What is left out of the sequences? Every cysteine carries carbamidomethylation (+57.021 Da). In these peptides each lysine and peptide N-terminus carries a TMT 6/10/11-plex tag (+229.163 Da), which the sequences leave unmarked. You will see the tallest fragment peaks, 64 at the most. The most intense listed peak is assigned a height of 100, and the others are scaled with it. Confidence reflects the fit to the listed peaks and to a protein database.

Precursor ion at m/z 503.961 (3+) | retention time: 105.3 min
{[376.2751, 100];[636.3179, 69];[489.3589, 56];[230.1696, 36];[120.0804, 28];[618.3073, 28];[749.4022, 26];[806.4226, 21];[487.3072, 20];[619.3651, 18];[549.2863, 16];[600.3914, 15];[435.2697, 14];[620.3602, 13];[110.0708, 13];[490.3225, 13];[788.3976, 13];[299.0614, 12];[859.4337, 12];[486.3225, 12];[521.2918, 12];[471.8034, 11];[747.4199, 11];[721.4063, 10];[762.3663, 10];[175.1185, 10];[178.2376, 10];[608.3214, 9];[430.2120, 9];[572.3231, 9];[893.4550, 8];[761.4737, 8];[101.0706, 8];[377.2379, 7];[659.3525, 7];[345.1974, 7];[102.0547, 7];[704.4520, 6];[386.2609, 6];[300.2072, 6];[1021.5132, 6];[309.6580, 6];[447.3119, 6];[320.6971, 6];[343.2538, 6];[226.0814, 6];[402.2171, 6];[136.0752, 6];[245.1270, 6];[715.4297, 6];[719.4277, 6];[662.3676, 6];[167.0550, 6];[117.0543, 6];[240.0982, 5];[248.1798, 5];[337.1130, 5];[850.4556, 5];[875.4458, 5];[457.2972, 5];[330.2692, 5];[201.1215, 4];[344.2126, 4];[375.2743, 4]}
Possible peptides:
1. DGFSLGSQLK (99%)
Modified residues: only the fixed ones; Calculated monoisotopic mass: 1508.8604 Da; Share of listed intensity explained: 59%; Source protein: Myosin XVIIIA (MYO18A, A0ABI8AK07); Protein positions: 318-327; Taxon: Felis catus; Neutral mass: 1508.861 Da; Order taken from the database: none
Peak assignments: imm(Q) 101.07, imm(F) 120.08, int SL 201.12, whole tag 230.17, y(4)-NH3 2+ 344.21, b(1) 345.20, y(1) 376.28, b(2) 402.22, y(2) 489.36, a(3) 521.29, b(3) 549.29, y(3)-NH3 600.39, a(4) 608.32, b(4)-H2O 618.31, b(4) 636.32, y(4) 704.45, a(5) 721.41, b(5) 749.40, y(5) 761.47, b(6) 806.42, b(7)-H2O 875.45, b(7) 893.46, b(8) 1021.51

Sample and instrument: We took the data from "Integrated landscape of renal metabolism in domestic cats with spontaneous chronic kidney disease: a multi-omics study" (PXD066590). Sample from Felis catus. Experimental condition: material: kidney cortex. Protease for the digest: trypsin. Analysis was carried out on Orbitrap Fusion Lumos.